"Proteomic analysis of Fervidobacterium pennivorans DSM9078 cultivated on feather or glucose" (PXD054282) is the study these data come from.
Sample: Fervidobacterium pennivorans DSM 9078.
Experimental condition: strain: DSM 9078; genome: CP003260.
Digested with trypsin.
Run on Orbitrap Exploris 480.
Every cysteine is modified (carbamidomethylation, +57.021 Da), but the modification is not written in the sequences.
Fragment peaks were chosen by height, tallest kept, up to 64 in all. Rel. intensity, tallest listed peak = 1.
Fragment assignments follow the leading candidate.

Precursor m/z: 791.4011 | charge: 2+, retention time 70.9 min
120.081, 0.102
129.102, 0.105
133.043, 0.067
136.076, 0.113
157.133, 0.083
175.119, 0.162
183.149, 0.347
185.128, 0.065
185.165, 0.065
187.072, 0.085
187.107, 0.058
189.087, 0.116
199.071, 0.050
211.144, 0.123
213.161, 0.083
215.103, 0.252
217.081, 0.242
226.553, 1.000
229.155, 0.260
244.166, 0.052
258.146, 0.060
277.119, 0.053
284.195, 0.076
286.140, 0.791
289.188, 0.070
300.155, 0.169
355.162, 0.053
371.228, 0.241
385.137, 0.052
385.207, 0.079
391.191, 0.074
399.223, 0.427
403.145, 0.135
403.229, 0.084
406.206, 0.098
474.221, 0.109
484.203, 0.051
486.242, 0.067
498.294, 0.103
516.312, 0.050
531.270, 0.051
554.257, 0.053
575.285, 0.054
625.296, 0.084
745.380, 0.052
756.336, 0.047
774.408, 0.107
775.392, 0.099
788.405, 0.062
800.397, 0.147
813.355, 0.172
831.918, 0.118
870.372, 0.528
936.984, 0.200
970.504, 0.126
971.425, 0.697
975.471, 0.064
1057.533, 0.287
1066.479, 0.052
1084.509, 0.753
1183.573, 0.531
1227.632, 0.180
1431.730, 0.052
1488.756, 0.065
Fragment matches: [(175.119, "y1 +R"), (391.191, "y3 +SE"), (554.257, "y4 +Y"), (625.296, "y5 +A"), (756.336, "y6 +M"), (813.355, "y7 +G"), (870.372, "y8 +G"), (971.425, "y9 +T"), (1084.509, "y10 +L"), (1183.573, "y11 +V"), (215.103, "b2 +VD"), (286.140, "b3 +A"), (399.223, "b4 +I"), (498.294, "b5 +V"), (187.107, "a2"), (258.146, "a3"), (371.228, "a4"), (157.133, "internal AI-CO"), (185.128, "internal AI"), (185.165, "internal IV-CO"), (187.072, "internal DA"), (189.087, "internal SE-CO"), (199.071, "internal SE-H2O"), (213.161, "internal IV"), (217.081, "internal SE"), (284.195, "internal AIV"), (300.155, "internal DAI"), (136.076, "imm. Y")]
First choice: VDAIVLTGGMAYSER
Confidence: 0.99
PTMs: none; Molecular formula: C68H112N18O23S; Error: +0.5 ppm; Taxon: Fervidobacterium pennivorans; Precursor neutral mass: 1580.788 Da